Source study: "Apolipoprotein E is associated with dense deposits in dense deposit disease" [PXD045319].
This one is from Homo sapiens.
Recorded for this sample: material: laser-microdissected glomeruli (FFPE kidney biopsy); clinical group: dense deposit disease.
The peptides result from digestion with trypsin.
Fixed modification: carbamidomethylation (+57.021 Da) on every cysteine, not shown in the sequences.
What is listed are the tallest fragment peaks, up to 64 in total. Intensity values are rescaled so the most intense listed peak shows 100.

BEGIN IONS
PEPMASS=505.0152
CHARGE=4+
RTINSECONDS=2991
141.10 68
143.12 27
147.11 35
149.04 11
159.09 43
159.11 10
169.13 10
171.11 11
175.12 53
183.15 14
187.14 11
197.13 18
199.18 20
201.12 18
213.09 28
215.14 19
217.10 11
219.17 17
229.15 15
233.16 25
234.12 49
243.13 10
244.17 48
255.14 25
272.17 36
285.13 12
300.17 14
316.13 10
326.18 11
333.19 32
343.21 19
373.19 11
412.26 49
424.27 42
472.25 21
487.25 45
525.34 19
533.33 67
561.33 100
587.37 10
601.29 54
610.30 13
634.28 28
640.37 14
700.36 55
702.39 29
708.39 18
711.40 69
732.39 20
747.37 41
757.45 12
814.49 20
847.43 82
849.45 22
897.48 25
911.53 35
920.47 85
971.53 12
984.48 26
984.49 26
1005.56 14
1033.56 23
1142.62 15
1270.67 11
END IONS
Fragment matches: 175.12 = y1 +R | 272.17 = y2 +P | 343.21 = y3 +A | 472.25 = y4 +E | 601.29 = y5 +E | 700.36 = y6 +V | 847.43 = y7 +F | 984.49 = y8 +H | 424.27 = b4 | 561.33 = b5 +H | 708.39 = b6 +F | 920.47 = b8 +PD | 1033.56 = b9 +I | 255.14 = y2-NH3 | 533.33 = a5 | 1005.56 = a9 | 610.30 = internal-PDIHF
Shortlist:
- RPLGHFPDIHFVEEAPR - 99%
Modifications: none; Calculated monoisotopic mass: 2016.0330 Da; Backbone bonds with an ion: 12 of 16; Source protein: Arachidonate 12-lipoxygenase, 12R-type (ALOX12B, O75342); Position in protein: 643-659; Taxon: Homo sapiens; Neutral mass: 2016.032 Da
Looks chimeric with: IWADIPAPK, charge 2, m/z 505.79; its peaks: 147.11 = y1 | 244.17 = y2 | 300.17 = b2 | 412.26 = y4 | 525.34 = y5 | 640.37 = y6 | 711.40 = y7 | 897.48 = y8